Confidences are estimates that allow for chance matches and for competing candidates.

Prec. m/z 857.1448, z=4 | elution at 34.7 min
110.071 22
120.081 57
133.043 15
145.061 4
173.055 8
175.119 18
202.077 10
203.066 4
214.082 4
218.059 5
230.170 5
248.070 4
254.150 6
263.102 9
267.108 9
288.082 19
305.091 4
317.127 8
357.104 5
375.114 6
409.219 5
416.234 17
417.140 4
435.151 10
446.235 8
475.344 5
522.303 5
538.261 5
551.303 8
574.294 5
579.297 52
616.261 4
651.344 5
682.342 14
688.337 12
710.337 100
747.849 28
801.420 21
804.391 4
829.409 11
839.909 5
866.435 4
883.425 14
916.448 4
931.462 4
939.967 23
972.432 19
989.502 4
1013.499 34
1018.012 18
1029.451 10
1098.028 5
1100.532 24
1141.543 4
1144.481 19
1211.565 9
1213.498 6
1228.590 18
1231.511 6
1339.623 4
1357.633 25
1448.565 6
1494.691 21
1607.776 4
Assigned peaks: 110.071 is imm. H; 120.081 is imm. F; 133.043 is imm. C(cam); 145.061 is internal N[Deamidated]G-28; 173.055 is internal N[Deamidated]G; 175.119 is y1; 203.066 is internal DS; 218.059 is internal C[Carbamidomethyl]G; 230.170 is whole tag; 248.070 is internal SC[Carbamidomethyl]; 263.102 is internal FN[Deamidated]; 267.108 is internal HE; 288.082 is internal N[Deamidated]GD; 305.091 is internal SC[Carbamidomethyl]G; 317.127 is internal C[Carbamidomethyl]GV; 375.114 is internal N[Deamidated]GDS; 409.219 is internal SAIH; 416.234 is b2; 435.151 is internal FN[Deamidated]GD; 446.235 is y4; 551.303 is a3; 574.294 is y5; 579.297 is b3; 682.342 is a4; 688.337 is y6; 710.337 is b4; 747.849 is y13^2; 801.420 is y7; 804.391 is y14^2; 839.909 is y15^2; 883.425 is y16^2; 916.448 is y8; 931.462 is y17-17^2; 939.967 is y17^2; 972.432 is b6; 989.502 is y18^2; 1013.499 is y9; 1018.012 is y19^2; 1029.451 is b7; 1098.028 is y20^2; 1100.532 is y10; 1141.543 is y21^2; 1144.481 is b8; 1211.565 is y11-17; 1213.498 is b9-18; 1228.590 is y11; 1231.511 is b9; 1339.623 is y12-18; 1357.633 is y12; 1448.565 is b11; 1494.691 is y13; 1607.776 is y14
Match: [TMT6plex]-GEYMFN[Deamidated]GDSC[Carbamidomethyl]GVISAIHEQSPDINQGVDR
Assignment confidence: high
Chemical formula: C141[13C]4H222N39[15N]O52S2; Precursor mass error: -0.1 ppm; Intensity explained: 92%; Bonds covered: 24 of 28; Residues the ladder does not order: G1-E2, F5-N6, G26-D28

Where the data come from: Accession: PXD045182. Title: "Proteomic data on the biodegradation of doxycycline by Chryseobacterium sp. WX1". The sample comes from Chryseobacterium sp. P567. Sample conditions: strain: WX1; material: cells; time: 24 h; medium: doxycycline degradation medium. Cleaved with trypsin. Instrument and fragmentation method: Orbitrap Exploris 480, HCD.